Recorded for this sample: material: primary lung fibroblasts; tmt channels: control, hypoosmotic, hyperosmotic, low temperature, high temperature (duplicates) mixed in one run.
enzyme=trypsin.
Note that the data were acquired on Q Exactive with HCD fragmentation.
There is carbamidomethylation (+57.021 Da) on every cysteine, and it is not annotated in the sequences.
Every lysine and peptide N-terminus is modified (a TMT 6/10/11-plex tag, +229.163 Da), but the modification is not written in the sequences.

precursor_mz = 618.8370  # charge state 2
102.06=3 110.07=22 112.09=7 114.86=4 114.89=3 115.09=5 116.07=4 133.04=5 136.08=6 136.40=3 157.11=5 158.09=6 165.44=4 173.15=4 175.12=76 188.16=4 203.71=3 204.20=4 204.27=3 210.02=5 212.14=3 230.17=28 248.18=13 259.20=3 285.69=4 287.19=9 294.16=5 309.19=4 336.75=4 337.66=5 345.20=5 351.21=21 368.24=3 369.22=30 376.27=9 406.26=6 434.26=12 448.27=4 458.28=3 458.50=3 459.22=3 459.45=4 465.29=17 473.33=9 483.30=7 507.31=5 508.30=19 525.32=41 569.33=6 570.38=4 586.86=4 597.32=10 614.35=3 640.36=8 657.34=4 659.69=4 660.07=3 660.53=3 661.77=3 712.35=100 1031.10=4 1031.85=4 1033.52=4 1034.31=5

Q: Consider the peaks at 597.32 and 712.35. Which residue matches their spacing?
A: Peak-to-peak difference 115.03; matches aspartate (D), residue mass 115.03.

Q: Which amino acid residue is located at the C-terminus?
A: Arginine, i.e. R.

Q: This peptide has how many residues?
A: 8 residues long.

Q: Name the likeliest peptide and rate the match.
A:
1. GFYDPPRR (90%)

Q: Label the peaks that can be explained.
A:
imm. R-NH3	112.09
imm. Y	136.08
y(1)-H2O	157.11
y(1)-NH3	158.09
y(1)	175.12
tag ion	230.17
a(1)	259.20
b(1)	287.19
int PPR	351.21
a(2)	406.26
b(2)	434.26
y(4)-H2O	507.31
y(4)-NH3	508.30
y(4)	525.32
a(3)	569.33
b(3)	597.32
b(4)	712.35

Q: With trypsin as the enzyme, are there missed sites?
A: It contains 1, located after R7.

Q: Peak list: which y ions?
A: y1 and y4.

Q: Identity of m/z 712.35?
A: Ion: b(4). m/z: 712.35. Corresponds to the first 4 residues (GFYD), charge 1+.

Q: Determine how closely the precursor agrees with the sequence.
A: Using the theoretical m/z of 618.8380, one obtains an error of -1.6 ppm.